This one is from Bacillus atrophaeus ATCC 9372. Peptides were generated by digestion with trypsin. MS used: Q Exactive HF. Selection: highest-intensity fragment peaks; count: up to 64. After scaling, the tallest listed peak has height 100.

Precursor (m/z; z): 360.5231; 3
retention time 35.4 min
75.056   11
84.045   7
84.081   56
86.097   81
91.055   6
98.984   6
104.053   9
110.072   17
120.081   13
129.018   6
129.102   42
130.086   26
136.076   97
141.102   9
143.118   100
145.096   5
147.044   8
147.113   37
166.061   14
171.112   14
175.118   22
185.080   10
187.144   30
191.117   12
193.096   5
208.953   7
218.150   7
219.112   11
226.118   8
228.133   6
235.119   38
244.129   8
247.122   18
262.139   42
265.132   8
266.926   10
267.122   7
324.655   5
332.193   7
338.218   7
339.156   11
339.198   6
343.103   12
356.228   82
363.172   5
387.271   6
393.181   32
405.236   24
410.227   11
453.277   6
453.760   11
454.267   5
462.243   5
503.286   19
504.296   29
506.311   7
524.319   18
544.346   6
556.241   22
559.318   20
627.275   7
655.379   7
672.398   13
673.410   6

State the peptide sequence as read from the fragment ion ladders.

A precursor at m/z 360.5231 with charge 3+ means a neutral mass of 1078.547 Da.

With water plus a proton (19.018) as the starting point, the y ladder from the C-terminus reads:
y1 147.113: +128.095 = K
y2 262.139: +115.026 = D
y3 393.181: +131.042 = M
y4 556.241: +163.060 = Y
y5 627.275: +71.034 = A
Delta (MH+ - last y): 452.28 = an open gap

In the b series, reading runs from the N-terminus and begins at a proton (1.007):
b(n) 356.228: +355.221 = an open gap
b(n) 453.277: +97.049 = P
b(n) 524.319: +71.042 = A

What the steps support is [355.221]PAYMDK; they leave the rest open.

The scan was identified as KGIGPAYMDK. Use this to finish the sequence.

355.221: KGIG, 355.222 by calculation
Whole peptide: calculated 1078.548 Da, measured 1078.547.

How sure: 0.99
Explained peaks:
- immonium K-NH3, 84.08
- immonium L/I, 86.10
- immonium M, 104.05
- y1-H2O, 129.10
- y1-NH3, 130.09
- immonium Y, 136.08
- b3-H2O++, 141.10
- int(GI-CO), 143.12
- y1, 147.11
- int(GI), 171.11
- int(GPA), 226.12
- int(GIG), 228.13
- y2-H2O, 244.13
- y2, 262.14
- b4-H2O, 338.22
- b4-NH3, 339.20
- b4, 356.23
- y3, 393.18
- b5, 453.28
- b6-H2O, 506.31
- b6, 524.32
- y4, 556.24
- y5, 627.28